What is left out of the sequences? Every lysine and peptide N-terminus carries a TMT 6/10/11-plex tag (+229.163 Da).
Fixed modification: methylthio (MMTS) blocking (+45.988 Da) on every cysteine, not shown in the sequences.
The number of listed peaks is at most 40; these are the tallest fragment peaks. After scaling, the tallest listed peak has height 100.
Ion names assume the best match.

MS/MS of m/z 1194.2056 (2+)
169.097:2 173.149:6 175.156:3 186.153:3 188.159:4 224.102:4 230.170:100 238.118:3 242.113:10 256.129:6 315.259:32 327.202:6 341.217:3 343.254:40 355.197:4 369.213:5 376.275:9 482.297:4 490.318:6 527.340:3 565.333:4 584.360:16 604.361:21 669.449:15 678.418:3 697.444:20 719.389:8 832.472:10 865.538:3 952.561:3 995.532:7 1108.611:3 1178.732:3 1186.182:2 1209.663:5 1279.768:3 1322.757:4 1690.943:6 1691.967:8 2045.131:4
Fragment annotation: y1 376.275, y2 490.318, y3 604.361, y4 719.389, y5 832.472, y6 995.532, y7 1108.611, y8 1209.663, y9 1322.757, y13 1690.943, y17 2045.131, b1 343.254, b3 527.340, b4 584.360, b5 697.444, b7 865.538, b8 952.561, b10 1178.732, b11 1279.768, a1 315.259, a5 669.449, int PA 169.097, int PSG-18 224.102, int PAS-18 238.118, int PSG 242.113, int PAS 256.129, int PSGL 355.197, int LPAS 369.213, int PASLL 482.297, intact tag 230.170
Suggested sequence: LPSGLPASLLTLYLDNNK
Confidence: 0.99
Close rivals: n/a
Chemical formula: C104[13C]8H185N23[15N]2O31; Share of listed intensity explained: 89%; Bond coverage: 15 of 17; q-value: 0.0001; Source protein: Lumican (LUM, O46379); Residues: 108-125; Residues the ladder does not order: P2-S3, P6-A7

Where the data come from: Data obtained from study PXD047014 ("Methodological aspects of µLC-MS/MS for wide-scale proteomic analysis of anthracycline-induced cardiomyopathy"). Species: Oryctolagus cuniculus. The study tests whether microflow LC-MS/MS can replace nanoflow LC-MS/MS for deep TMT-based proteomics, applied to rabbit left ventricular myocardium from severe daunorubicin-induced cardiomyopathy. Three daunorubicin-treated and three saline control rabbits were TMT-labelled, pooled, and analysed after 1D or 2D (high-pH fractionation) separation. Sample conditions: strain: New Zealand White; material: left ventricular myocardium; tmt channels: daunorubicin-treated and saline control, 3 animals each. Protease used: trypsin. Fragmentation: HCD; instrument: Q Exactive.